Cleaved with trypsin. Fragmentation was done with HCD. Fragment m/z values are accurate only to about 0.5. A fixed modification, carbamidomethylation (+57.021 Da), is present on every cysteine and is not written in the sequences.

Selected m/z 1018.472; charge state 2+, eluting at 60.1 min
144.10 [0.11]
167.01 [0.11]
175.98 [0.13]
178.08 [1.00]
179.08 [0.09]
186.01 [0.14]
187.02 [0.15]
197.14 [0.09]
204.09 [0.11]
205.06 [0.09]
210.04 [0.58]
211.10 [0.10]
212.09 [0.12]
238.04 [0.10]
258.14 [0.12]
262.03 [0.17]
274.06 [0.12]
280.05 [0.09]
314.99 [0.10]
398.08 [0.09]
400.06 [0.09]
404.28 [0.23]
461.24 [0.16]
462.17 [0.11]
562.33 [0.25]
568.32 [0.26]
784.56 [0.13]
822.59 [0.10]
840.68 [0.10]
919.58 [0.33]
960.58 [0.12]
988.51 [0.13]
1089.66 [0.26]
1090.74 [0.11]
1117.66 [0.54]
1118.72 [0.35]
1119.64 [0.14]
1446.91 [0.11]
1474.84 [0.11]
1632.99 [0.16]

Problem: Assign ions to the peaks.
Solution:
y_3: 404.28
y_4: 461.24
y_5: 562.33
y_7: 822.59
y_8: 919.58
b_5: 568.32
b_8: 988.51
b_9: 1117.66
b_12: 1474.84
a_8: 960.58
b_9 13C: 1118.72

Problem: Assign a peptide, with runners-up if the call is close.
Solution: AQRPDFCLEPPYTGPCK - secure

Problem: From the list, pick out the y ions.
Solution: y3, y4, y5, y7 and y8.